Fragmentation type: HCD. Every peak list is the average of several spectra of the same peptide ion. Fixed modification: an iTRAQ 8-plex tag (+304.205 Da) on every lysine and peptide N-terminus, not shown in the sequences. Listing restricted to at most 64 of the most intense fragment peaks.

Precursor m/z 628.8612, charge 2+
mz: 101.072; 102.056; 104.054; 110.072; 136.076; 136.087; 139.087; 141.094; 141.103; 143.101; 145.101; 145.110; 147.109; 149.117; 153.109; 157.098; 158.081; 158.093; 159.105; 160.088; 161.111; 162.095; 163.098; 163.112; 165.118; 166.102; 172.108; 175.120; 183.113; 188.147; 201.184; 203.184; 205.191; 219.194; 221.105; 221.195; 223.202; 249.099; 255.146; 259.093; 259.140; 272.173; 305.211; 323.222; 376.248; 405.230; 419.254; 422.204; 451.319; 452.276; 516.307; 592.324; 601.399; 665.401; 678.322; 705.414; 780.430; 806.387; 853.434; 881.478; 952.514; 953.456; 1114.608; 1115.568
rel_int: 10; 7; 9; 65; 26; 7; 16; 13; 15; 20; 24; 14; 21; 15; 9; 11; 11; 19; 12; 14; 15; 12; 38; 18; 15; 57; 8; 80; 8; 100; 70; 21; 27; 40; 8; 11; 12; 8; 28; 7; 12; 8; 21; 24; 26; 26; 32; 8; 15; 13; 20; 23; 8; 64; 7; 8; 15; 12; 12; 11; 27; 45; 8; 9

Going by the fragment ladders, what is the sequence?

The precursor at m/z 628.8612, charge 2+, has a neutral mass of 1255.708 Da.

Stepping through the y ions from the C-terminus, beginning from water plus a proton (19.018):
y1 175.120: +156.102 = R
y? 665.401: +490.281 = residues left unassigned
y? 780.430: +115.029 = a gap consistent with D
y? 881.478: +101.048 = T
Step from the final y ion to the whole peptide (MH+): 375.24 = A with the terminal +304.21

b series (read from the N-terminus; start 1.007, a proton):
b1 376.248: +375.241 = A with the terminal +304.21
b3 592.324: +216.076 = a gap that fits C + L/I, or D + T, or E + S (order open)
b4 705.414: +113.090 = L/I

Between the cleavages of b 705.414 and y 175.120, by the precursor mass: 377.19 = residues left unassigned

Reading, N- to C-terminus: AT[gap 115.029]L[gap 377.19]R (unresolved stretches are given as masses). Each L may be isoleucine.

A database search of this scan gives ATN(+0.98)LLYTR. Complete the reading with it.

N(+0.98) accounts for the 115.029 gap (calc. 115.027).
LYT accounts for the 377.19 gap (calc. 377.195).
Peptide mass: 1255.708 Da (calculated).

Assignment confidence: 99%
Peak annotations: 136.076 imm Y, 158.093 y1-NH3, 175.120 y1, 259.140 y2-NH3, 305.211 cleaved tag, 376.248 b1, 422.204 y3-NH3, 592.324 b3, 665.401 y5, 705.414 b4, 780.430 y6, 881.478 y7